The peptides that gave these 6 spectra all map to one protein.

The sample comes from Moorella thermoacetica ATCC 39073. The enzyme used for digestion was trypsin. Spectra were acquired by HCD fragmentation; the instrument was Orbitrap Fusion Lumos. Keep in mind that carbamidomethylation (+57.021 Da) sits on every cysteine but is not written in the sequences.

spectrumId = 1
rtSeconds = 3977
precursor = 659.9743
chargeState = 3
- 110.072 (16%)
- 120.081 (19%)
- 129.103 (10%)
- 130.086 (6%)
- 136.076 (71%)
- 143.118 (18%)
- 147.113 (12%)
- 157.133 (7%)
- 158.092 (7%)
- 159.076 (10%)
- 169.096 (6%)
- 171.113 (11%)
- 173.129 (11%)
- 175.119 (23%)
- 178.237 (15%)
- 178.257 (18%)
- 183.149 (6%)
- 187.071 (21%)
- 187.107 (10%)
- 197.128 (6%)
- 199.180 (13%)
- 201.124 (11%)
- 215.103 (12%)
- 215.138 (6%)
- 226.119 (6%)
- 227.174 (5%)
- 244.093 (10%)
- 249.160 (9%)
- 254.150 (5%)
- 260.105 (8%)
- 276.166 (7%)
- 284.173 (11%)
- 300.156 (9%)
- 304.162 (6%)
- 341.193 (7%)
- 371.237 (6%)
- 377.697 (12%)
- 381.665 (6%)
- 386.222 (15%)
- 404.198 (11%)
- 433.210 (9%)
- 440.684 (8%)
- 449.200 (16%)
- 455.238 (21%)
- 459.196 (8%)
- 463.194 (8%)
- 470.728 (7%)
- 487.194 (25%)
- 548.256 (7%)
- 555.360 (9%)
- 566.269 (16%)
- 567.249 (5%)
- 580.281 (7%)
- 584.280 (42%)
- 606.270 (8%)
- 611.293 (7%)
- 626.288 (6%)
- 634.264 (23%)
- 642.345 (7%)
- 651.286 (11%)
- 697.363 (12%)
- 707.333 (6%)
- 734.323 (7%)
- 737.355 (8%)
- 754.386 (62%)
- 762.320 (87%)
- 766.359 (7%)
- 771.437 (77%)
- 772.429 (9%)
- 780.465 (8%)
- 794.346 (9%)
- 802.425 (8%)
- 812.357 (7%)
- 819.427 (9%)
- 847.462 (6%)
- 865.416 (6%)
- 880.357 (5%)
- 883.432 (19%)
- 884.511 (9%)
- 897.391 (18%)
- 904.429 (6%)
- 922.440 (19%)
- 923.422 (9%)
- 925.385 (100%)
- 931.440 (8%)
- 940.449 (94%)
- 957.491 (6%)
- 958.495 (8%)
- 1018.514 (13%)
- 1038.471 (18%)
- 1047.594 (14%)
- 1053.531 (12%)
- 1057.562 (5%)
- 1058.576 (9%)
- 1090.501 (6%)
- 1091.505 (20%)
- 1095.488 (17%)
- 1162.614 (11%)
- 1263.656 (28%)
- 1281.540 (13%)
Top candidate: DSFHFQYLGEGIENGHK 0.99
Peak annotations: y1 = 147.113, y2 = 284.173, y3 = 341.193, y4 = 455.238, y5 = 584.280, y6 = 697.363, y7 = 754.386, y7²⁺ = 377.697, y8 = 883.432, y9 = 940.449, y9²⁺ = 470.728, y10 = 1053.531, b4 = 487.194, b5 = 634.264, b6 = 762.320, b6²⁺ = 381.665, b7 = 925.385, b7²⁺ = 463.194, b8 = 1038.471, b9 = 1095.488, b9²⁺ = 548.256, y1-H2O = 129.103, y1-NH3 = 130.086, y5-H2O = 566.269, y5-NH3 = 567.249, y7-NH3 = 737.355, y8-H2O = 865.416, y8-H2O²⁺ = 433.210, y9-H2O = 922.440, y9-NH3 = 923.422, a4 = 459.196, a5 = 606.270, a6 = 734.323, a7 = 897.391, internal LG-CO = 143.118, internal GE-CO = 159.076, internal LG = 171.113, internal GE = 187.071, internal EN = 244.093, internal LGE = 300.156, imm. H = 110.072, imm. F = 120.081, imm. Y = 136.076

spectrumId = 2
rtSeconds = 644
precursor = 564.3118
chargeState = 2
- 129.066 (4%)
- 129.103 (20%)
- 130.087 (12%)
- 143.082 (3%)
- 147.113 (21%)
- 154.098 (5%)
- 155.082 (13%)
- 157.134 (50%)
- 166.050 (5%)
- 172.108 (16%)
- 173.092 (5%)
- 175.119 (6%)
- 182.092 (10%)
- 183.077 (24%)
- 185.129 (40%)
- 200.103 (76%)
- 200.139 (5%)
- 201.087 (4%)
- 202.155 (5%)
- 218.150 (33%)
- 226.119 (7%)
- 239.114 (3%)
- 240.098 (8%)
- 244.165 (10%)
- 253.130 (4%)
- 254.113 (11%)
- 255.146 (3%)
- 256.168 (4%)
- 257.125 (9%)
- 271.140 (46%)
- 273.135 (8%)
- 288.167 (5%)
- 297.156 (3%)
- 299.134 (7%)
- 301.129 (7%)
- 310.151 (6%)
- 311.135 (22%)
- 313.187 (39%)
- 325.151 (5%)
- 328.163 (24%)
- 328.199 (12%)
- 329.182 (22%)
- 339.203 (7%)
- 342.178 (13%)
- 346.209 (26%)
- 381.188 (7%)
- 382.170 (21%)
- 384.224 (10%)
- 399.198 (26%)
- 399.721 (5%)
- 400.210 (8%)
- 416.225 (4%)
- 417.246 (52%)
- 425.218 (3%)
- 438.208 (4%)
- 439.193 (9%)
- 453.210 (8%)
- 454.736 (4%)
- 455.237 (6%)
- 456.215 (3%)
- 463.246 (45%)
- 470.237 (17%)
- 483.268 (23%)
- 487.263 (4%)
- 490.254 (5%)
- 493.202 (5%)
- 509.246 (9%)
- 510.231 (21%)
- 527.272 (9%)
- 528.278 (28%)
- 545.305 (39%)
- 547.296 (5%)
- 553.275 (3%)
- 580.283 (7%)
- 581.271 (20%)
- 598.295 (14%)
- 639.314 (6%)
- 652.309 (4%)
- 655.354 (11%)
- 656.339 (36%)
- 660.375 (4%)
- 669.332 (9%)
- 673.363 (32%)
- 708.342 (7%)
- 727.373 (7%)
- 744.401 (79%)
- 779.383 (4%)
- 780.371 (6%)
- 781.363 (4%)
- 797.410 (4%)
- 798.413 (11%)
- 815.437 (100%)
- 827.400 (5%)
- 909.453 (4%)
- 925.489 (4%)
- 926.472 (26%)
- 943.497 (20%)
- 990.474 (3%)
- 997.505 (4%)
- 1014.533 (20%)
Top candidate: IAQAAQQAQAK 0.99
Peak annotations: y1 = 147.113, y2 = 218.150, y3 = 346.209, y4 = 417.246, y5 = 545.305, y6 = 673.363, y7 = 744.401, y8 = 815.437, y9 = 943.497, y10 = 1014.533, b2 = 185.129, b3 = 313.187, b4 = 384.224, y1-H2O = 129.103, y1-NH3 = 130.087, y2-H2O = 200.139, y3-H2O = 328.199, y3-NH3 = 329.182, y5-NH3 = 528.278, y6-NH3 = 656.339, y7-NH3 = 727.373, y8-NH3 = 798.413, y9-NH3 = 926.472, y10-NH3 = 997.505, a2 = 157.134, internal AA = 143.082, internal AQ-CO = 172.108, internal AQ = 200.103, internal QQ = 257.125, internal AQA = 271.140, internal AQQ = 328.163, internal AQAA = 342.178, internal QAAQ = 399.198

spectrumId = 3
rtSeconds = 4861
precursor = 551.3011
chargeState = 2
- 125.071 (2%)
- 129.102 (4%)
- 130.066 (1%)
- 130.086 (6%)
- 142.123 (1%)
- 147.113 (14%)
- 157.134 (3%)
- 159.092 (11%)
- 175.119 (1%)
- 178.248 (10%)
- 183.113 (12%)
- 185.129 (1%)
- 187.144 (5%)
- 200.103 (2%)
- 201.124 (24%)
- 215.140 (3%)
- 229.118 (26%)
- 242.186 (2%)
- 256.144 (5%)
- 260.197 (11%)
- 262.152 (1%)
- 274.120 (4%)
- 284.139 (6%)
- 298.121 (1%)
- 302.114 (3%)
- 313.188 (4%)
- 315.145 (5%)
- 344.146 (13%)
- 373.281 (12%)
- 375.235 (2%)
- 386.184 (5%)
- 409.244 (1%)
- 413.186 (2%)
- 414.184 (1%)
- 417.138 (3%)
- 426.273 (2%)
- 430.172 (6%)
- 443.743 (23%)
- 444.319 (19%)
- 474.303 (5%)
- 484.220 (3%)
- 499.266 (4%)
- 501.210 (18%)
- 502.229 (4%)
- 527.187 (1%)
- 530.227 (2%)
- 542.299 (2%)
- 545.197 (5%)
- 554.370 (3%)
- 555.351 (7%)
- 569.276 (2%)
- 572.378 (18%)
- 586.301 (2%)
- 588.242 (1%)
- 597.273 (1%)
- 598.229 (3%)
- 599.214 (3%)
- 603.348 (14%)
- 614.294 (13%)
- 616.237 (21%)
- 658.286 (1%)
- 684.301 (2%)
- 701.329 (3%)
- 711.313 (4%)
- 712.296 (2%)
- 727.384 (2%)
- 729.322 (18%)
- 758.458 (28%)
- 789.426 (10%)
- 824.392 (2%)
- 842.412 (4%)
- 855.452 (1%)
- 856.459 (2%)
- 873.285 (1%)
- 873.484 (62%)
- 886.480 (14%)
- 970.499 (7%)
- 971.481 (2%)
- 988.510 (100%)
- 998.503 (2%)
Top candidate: IDDWQALIK 0.99
Peak annotations: y1 = 147.113, y2 = 260.197, y3 = 373.281, y4 = 444.319, y5 = 572.378, y6 = 758.458, y7 = 873.484, y8 = 988.510, b2 = 229.118, b3 = 344.146, b4 = 530.227, b5 = 658.286, b6 = 729.322, b7 = 842.412, y1-H2O = 129.102, y1-NH3 = 130.086, y2-H2O = 242.186, y5-NH3 = 555.351, y7-NH3 = 856.459, y8-H2O = 970.499, y8-NH3 = 971.481, b6-H2O = 711.313, b6-NH3 = 712.296, b7-H2O = 824.392, a2 = 201.124, a4 = 502.229, a6 = 701.329, precursor-H2O²⁺ = 542.299, internal AL-CO = 157.134, internal AL = 185.129, internal QA = 200.103, internal DW-CO = 274.120, internal DW = 302.114, internal QAL = 313.188, internal WQ = 315.145, internal WQA = 386.184, internal DDW = 417.138, internal QALI = 426.273, internal DWQ = 430.172, internal WQAL = 499.266, internal DWQA = 501.210, internal DDWQ = 545.197, imm. W = 159.092

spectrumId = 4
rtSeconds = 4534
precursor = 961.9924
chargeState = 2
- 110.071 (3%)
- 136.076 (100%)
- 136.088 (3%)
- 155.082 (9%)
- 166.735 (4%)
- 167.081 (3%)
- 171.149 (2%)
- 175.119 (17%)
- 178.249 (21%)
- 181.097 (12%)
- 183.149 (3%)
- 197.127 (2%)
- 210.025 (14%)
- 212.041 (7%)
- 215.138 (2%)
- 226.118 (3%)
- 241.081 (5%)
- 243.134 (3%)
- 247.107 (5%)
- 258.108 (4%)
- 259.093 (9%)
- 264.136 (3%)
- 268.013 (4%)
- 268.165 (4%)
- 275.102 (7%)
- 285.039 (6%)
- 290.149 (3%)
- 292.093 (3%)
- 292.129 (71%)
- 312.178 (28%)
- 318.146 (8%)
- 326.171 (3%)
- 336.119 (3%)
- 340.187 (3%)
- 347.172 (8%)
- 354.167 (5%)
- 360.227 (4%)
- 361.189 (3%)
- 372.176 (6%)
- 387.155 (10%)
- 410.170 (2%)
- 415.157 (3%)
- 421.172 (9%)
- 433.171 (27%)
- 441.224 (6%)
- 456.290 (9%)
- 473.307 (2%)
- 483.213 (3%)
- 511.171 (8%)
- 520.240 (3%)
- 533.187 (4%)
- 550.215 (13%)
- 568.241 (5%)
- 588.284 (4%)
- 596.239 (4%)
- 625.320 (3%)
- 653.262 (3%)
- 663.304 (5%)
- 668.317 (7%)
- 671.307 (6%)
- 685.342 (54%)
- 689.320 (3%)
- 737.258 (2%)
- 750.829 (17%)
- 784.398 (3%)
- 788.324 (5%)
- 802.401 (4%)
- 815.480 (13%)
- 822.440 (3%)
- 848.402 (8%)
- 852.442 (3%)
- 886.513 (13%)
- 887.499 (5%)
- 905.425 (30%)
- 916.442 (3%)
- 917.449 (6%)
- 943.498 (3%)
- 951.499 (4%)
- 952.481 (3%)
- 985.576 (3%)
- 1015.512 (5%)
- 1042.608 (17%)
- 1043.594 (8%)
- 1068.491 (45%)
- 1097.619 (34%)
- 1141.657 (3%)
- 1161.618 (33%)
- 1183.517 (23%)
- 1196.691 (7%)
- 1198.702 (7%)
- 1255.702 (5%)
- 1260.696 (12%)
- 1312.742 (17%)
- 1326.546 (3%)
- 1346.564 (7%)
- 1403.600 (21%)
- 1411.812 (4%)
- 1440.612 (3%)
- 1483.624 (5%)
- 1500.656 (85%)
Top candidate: YQEEIVPLETM(ox)TINVK 0.99
Peak annotations: y3 = 360.227, y4 = 473.307, y7 = 822.440, y8 = 951.499, y10 = 1161.618, y11 = 1260.696, b2 = 292.129, b3 = 421.172, b4 = 550.215, b5 = 663.304, y4-NH3 = 456.290, y10-CH4SO = 1097.619, y11-CH4SO = 1196.691, b2-NH3 = 275.102, b4-NH3 = 533.187, a2 = 264.136, internal PLE = 340.187, internal EEI-H2O = 354.167, internal EEI = 372.176, internal PLETM(ox)T = 689.320, imm. Y = 136.076

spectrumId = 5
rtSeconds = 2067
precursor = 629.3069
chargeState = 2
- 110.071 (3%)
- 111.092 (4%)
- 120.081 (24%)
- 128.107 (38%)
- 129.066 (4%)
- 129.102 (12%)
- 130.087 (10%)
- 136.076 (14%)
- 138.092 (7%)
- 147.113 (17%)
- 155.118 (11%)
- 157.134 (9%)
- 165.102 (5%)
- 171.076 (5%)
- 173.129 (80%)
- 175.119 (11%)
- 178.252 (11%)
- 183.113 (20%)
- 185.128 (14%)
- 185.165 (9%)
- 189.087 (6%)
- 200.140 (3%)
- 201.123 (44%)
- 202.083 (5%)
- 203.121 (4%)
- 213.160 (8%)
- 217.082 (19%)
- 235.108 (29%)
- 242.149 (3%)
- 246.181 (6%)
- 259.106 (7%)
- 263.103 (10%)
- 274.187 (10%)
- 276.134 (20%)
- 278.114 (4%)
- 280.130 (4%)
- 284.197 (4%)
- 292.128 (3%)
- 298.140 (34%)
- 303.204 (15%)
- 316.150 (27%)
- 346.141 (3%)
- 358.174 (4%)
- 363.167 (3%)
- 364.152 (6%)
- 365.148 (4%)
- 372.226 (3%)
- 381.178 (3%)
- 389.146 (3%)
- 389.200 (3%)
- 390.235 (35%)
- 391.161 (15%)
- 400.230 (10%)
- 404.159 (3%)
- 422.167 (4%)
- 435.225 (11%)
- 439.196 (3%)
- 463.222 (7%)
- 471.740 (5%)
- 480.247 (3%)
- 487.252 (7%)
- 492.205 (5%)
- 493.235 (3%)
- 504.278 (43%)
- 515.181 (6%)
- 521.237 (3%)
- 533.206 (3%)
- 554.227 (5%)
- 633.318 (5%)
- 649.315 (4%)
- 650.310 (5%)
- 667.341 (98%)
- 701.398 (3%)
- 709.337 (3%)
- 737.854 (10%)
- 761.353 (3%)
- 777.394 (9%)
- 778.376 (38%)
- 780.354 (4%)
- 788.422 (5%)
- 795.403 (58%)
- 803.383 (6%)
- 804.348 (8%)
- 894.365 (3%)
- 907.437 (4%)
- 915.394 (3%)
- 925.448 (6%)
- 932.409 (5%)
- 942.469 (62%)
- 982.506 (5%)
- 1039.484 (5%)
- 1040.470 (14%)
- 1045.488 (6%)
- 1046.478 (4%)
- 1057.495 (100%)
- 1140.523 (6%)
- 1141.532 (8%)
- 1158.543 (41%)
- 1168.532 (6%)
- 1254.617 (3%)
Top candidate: VTDFQYNSGVK 0.99
Peak annotations: y1 = 147.113, y2 = 246.181, y3 = 303.204, y4 = 390.235, y5 = 504.278, y6 = 667.341, y7 = 795.403, y8 = 942.469, y8²⁺ = 471.740, y9 = 1057.495, y10 = 1158.543, b2 = 201.123, b3 = 316.150, b4 = 463.222, y1-H2O = 129.102, y1-NH3 = 130.087, y4-H2O = 372.226, y5-NH3 = 487.252, y6-NH3 = 650.310, y7-H2O = 777.394, y7-NH3 = 778.376, y7-H2O²⁺ = 389.200, y8-NH3 = 925.448, y9-H2O = 1039.484, y9-NH3 = 1040.470, y10-H2O = 1140.523, b2-H2O = 183.113, b3-H2O = 298.140, a2 = 173.129, a4 = 435.225, internal TD-CO = 189.087, internal NS = 202.083, internal TD = 217.082, internal DF-CO = 235.108, internal NSG = 259.106, internal DF = 263.103, internal FQ = 276.134, internal YN = 278.114, internal QY = 292.128, internal TDF-H2O = 346.141, internal NSGV = 358.174, internal TDF = 364.152, internal YNS = 365.148, internal DFQ = 391.161, internal YNSG = 422.167, internal FQY = 439.196, internal DFQY = 554.227, imm. F = 120.081, imm. Y = 136.076, y10-H2O M+1 = 1141.532

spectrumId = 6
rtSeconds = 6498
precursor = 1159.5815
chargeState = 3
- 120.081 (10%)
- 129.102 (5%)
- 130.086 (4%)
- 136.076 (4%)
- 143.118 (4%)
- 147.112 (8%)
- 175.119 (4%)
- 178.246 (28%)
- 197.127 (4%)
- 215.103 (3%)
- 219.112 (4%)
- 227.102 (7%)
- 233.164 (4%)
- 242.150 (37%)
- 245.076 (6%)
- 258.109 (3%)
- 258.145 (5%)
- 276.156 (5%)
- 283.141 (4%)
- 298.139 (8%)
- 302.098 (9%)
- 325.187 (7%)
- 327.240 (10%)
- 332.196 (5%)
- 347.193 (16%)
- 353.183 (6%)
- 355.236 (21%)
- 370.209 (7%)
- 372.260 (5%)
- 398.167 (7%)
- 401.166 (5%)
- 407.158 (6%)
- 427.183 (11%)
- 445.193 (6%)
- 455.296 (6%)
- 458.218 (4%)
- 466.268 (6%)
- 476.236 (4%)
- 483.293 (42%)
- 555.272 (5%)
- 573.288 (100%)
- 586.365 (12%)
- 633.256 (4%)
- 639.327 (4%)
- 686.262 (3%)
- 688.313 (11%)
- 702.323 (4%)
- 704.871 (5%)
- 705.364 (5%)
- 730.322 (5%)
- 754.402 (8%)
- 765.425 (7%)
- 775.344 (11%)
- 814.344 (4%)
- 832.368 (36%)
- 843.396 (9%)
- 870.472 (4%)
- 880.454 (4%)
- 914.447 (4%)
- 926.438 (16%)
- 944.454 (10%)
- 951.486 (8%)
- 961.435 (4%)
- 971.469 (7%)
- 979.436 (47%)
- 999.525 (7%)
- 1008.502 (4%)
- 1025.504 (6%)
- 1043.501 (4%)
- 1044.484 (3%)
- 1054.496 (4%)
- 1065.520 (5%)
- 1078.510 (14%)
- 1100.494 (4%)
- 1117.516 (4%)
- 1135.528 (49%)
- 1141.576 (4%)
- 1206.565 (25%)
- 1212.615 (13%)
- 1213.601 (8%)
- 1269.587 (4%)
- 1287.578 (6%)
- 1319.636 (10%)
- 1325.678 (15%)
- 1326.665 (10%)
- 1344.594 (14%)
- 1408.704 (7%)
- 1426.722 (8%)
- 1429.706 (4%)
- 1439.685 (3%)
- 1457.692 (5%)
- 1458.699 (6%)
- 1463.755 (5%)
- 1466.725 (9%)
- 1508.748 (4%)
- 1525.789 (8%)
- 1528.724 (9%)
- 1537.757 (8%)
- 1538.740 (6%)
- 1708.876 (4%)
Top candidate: AGLLQPGQDAGGFLTVDEGIAFLAGVFGSDPEAEK 0.99
Peak annotations: y1 = 147.112, y2 = 276.156, y3 = 347.193, y4 = 476.236, y5 = 573.288, y6 = 688.313, y7 = 775.344, y8 = 832.368, y9 = 979.436, y10 = 1078.510, y11 = 1135.528, y12 = 1206.565, y13 = 1319.636, y14 = 1466.725, y15 = 1537.757, b3 = 242.150, b4 = 355.236, b5 = 483.293, b8 = 765.425, b9 = 880.454, b10 = 951.486, b11 = 1008.502, b12 = 1065.520, b13 = 1212.615, b14 = 1325.678, b15 = 1426.722, b16 = 1525.789, y1-H2O = 129.102, y1-NH3 = 130.086, y2-H2O = 258.145, y4-H2O = 458.218, y5-H2O = 555.272, y8-H2O = 814.344, y9-H2O = 961.435, y11-H2O = 1117.516, b5-NH3 = 466.268, b15-H2O = 1408.704, a4 = 327.240, a5 = 455.296, internal VD = 215.103, internal AF = 219.112, internal PE = 227.102, internal DE = 245.076, internal QPG = 283.141, internal PEA = 298.139, internal DEG = 302.098, internal IAF = 332.196, internal PGQD = 398.167, internal VDEG = 401.166, internal FGSD = 407.158, internal PEAE = 427.183, internal TVDE = 445.193, imm. F = 120.081

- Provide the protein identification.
  SLH domain-containing protein (Moth_2088, Q2RGQ8).

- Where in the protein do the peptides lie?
  AGLLQPGQDAGGFLTVDEGIAFLAGVFGSDPEAEK (147-181), IAQAAQQAQAK (182-192), DSFHFQYLGEGIENGHK (324-340), IDDWQALIK (350-358), YQEEIVPLETMTINVK (412-427), VTDFQYNSGVK (428-438).

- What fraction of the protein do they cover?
  Sequence coverage is 21% (99 of 468 residues).